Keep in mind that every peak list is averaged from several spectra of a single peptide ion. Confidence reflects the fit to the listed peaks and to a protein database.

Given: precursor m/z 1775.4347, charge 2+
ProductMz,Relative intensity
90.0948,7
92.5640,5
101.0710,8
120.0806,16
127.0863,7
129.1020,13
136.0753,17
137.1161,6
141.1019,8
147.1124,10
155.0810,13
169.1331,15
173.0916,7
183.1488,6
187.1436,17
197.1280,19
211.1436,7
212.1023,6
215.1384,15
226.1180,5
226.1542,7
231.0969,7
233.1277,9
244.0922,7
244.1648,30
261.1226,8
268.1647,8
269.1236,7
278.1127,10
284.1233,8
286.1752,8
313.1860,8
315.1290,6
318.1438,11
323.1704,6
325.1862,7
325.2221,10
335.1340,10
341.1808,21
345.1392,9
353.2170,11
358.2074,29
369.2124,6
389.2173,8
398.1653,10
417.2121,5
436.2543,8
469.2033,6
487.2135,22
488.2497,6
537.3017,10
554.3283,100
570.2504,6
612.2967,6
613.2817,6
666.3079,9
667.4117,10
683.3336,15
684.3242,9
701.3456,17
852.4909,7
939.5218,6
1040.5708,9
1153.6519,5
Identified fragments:
| m/z | ion |
|---|---|
| 101.0710 | immonium Q |
| 127.0863 | GP-CO internal |
| 129.1020 | y1-H2O |
| 136.0753 | immonium Y |
| 147.1124 | y1 |
| 155.0810 | GP internal |
| 173.0916 | AT internal |
| 183.1488 | IP-CO internal |
| 187.1436 | a2 |
| 197.1280 | b2-H2O |
| 211.1436 | IP internal |
| 212.1023 | NP internal |
| 215.1384 | b2 |
| 226.1542 | y2-H2O |
| 231.0969 | TE internal |
| 233.1277 | PY-CO internal |
| 244.0922 | EN internal |
| 244.1648 | y2 |
| 261.1226 | PY internal |
| 268.1647 | b3-H2O |
| 286.1752 | b3 |
| 313.1860 | AAIG internal |
| 315.1290 | ENA internal |
| 318.1438 | GPY internal |
| 341.1808 | y3-NH3 |
| 345.1392 | TEN internal |
| 353.2170 | PAAI internal |
| 358.2074 | y3 |
| 369.2124 | b4-H2O |
| 417.2121 | GPYV internal |
| 488.2497 | PYVQ internal |
| 537.3017 | y5-NH3 |
| 554.3283 | y5 |
| 612.2967 | b6-H2O |
| 613.2817 | b6-NH3 |
| 667.4117 | y6 |
| 683.3336 | b7-H2O |
| 684.3242 | b7-NH3 |
| 701.3456 | b7 |
| 852.4909 | y8 |
| 939.5218 | y9 |
| 1040.5708 | y10 |
| 1153.6519 | y11 |
Best match: TIATENAPAAIGPYVQGVDLGNMIITSGQIPVNPK (strong)
Mods: none
Elemental formula: C157H257N41O50S
Intensity explained: 74%
Backbone bonds with an ion: 12 of 34
From protein: 2-iminobutanoate/2-iminopropanoate deaminase (ridA, P0AF93)
Residues: 4-38
Residues whose order the peaks leave open: T1-I2, T4-A7, P8-I24, G28-Q29, P31-V32

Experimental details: Sample species: Escherichia coli. Dissociation method: HCD.